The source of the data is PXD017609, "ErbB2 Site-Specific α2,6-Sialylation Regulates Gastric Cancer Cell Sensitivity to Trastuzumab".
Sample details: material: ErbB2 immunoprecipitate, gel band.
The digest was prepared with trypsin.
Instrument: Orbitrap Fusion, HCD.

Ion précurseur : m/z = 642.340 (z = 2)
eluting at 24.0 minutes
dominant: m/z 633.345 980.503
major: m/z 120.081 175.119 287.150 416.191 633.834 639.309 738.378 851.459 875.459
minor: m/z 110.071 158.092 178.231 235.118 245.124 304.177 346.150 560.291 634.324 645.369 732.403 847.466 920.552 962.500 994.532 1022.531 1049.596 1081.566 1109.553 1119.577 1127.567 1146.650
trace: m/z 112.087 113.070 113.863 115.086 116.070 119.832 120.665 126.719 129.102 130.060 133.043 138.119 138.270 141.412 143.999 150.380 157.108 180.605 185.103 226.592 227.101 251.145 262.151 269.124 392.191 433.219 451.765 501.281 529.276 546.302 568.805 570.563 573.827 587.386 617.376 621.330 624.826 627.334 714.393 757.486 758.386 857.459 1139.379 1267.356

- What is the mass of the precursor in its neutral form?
  (m/z − 1.00728) × 2 = 1282.665 Da.

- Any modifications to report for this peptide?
  Yes, the peptide has methylation on E7.

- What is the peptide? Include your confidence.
  FRELVSE(me)FSR, 0.90

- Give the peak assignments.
  y8 = 980.50; y5 = 639.31; b2-NH3 = 287.15; b7 = 875.46; y7 = 851.46; y1 = 175.12; y6 = 738.38; F immonium = 120.08; b3-NH3 = 416.19; b5 = 645.37; a8 = 994.53; y9-NH3 = 1119.58; b8 = 1022.53; b2 = 304.18; b9 = 1109.55; y2-NH3 = 245.12; a9 = 1081.57; y9-NH3^2+ = 560.29; b6 = 732.40; a7 = 847.47; y8-H2O = 962.50; y1-NH3 = 158.09; b3 = 433.22; y3-NH3 = 392.19; b4 = 546.30; y9^2+ = 568.81; a5 = 617.38; b4-NH3 = 529.28; b6-H2O = 714.39; y2 = 262.15; y1-H2O = 157.11; R-NH3 immonium = 112.09

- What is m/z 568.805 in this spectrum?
  m/z: 568.805 | Ion: y9^2+ | Description: the last 9 residues (RELVSEFSR), charge 2+

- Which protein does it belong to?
  Receptor tyrosine-protein kinase erbB-2 (ERBB2, P04626), residues 969 to 978.

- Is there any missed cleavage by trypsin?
  Number missed: 1, directly after R2.